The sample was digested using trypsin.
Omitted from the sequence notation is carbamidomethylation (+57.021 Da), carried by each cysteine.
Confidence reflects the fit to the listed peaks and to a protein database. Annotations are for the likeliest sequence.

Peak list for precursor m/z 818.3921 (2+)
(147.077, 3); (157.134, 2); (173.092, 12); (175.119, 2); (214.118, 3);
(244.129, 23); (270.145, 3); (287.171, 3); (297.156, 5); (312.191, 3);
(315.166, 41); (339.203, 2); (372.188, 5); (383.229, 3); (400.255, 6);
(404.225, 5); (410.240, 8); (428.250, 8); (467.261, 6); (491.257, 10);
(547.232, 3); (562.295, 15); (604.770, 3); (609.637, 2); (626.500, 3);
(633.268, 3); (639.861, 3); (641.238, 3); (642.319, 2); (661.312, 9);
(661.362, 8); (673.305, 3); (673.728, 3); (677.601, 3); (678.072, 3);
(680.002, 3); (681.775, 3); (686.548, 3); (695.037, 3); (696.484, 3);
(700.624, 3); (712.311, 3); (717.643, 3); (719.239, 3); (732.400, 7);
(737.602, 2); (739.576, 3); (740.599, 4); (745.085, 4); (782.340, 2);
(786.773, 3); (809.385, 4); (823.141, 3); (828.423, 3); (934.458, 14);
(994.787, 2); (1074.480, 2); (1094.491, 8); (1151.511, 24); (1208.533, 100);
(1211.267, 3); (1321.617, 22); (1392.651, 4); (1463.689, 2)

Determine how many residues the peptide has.
Peptide length = 18 residues.

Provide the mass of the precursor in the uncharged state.
The neutral mass is 1634.770 Da, from (m/z − 1.00728) × 2.

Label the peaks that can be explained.
175.119 y1+ +R; 404.225 y4+ +GTA; 491.257 y5+ +S; 562.295 y6+ +A; 661.362 y7+ +V; 732.400 y8+ +A; 934.458 y10+ +DS; 1094.491 y11+ +C; 1151.511 y12+ +G; 1208.533 y13+ +G; 604.770 y13++; 1321.617 y14+ +I; 661.312 y14++; 1392.651 y15+ +A; 1463.689 y16+ +A; 173.092 b2+ +TA; 244.129 b3+ +A; 315.166 b4+ +A; 428.250 b5+ +I; 1074.480 b12+; 297.156 b4-H2O+; 410.240 b5-H2O+; 467.261 b6-H2O+; 287.171 a4+; 400.255 a5+; 809.385 precursor-H2O++; 214.118 internal AAA

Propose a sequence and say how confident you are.
TAAAIGGCDSAVASGTAR - confident, 99%

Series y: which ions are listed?
y1, y4, y5, y6, y7, y8, y10, y11, y12, y13, y14, y15 and y16.

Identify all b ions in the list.
b2, b3, b4, b5 and b12.